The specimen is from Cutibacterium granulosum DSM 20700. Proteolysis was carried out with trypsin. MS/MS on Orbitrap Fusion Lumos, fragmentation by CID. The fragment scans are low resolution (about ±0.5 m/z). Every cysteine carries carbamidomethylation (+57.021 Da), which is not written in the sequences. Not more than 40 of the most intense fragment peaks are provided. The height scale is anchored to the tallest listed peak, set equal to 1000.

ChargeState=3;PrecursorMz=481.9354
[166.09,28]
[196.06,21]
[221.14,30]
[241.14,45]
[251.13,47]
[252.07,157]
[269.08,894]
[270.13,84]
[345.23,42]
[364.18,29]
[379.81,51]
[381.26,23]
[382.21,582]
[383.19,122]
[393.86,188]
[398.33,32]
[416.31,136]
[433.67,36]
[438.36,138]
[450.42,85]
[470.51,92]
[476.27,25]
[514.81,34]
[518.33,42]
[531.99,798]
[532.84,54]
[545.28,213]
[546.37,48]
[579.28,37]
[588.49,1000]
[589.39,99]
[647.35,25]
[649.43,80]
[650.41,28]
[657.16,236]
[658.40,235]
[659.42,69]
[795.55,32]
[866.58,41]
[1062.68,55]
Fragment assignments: y3 +GLR = 345.23, y4 +A = 416.31, y5 +E = 545.28, y7 +HL = 795.55, y8 +A = 866.58, y8++ = 433.67, y10 +PV = 1062.68, y10++ = 531.99, y11++ +L = 588.49, y12++ +H = 657.16, y12+++ = 438.36, b2 +MH = 269.08, b3 +L = 382.21, b6 +PVA = 649.43, b7++ +H = 393.86, b8++ +L = 450.42, b9++ +E = 514.81, b2-H2O = 251.13, b2-NH3 = 252.07, b3-H2O = 364.18, a2 = 241.14, b3 iso1 = 383.19, y5 iso1 = 546.37, b6 iso1 = 650.41
Proposed sequence: MHLPVAHLEAGLR (near certain, 99%)
PTMs: none | Calculated mass: 1442.7816 Da | Explained intensity: 84% | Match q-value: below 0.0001 | Observed mass: 1442.784 Da